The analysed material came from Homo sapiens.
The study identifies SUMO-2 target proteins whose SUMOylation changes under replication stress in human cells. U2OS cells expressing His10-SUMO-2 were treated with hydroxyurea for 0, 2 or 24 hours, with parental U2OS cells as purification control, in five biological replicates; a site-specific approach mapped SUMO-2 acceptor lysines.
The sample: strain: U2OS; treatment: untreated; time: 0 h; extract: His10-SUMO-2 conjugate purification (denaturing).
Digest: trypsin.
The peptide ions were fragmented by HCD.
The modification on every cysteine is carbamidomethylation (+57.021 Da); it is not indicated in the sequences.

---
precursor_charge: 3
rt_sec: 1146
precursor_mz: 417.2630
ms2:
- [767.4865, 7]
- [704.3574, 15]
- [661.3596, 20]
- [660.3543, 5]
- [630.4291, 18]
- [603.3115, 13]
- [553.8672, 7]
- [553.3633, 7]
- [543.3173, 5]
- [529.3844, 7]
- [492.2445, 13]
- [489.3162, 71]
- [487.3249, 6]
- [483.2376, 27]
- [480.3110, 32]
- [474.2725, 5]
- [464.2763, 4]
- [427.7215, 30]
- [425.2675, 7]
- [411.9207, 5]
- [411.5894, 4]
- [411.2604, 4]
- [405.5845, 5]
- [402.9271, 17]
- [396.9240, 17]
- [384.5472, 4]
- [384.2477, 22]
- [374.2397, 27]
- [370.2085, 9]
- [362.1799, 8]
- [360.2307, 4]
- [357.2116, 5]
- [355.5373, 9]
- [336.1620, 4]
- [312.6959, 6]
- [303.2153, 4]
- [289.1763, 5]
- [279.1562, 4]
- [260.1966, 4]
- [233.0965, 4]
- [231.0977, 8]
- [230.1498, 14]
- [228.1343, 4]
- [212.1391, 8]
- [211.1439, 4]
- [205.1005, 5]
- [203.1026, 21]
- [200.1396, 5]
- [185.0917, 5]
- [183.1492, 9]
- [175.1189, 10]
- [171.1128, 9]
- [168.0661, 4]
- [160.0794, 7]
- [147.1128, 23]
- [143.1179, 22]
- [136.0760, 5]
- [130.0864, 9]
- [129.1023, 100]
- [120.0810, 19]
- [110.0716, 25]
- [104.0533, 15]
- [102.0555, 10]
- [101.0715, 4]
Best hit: (+43.01)-TKPIHTIIRK
Confidence in the match: 0.99
Close rivals: -
PTMs: carbamylation on the N-terminus; Theoretical neutral mass: 1248.7666 Da; Mass error: +0.4 ppm; Matched intensity: 44%; Source protein: MAX gene-associated protein (MGA, Q8IWI9); Residues: 1033-1042; Organism: Homo sapiens; Observed mass: 1248.767 Da
Fragment assignments:
mz,ion
147.1128,y1 +K
303.2153,y2 +R
529.3844,y4 +II
630.4291,y5 +T
767.4865,y6 +H
384.2477,y6 2+
489.3162,y8 2+ +PI
553.3633,y9 2+ +K
370.2085,b3 +(+43.01)-TKP
129.1023,y1-H2O
130.0864,y1-NH3
200.1396,y3-NH3 2+
480.3110,y8-H2O 2+
411.2604,parent-H2O 3+
411.5894,parent-NH3 3+
110.0716,H immonium
411.9207,parent-NH3 3+ M+1
553.8672,y9 2+ M+1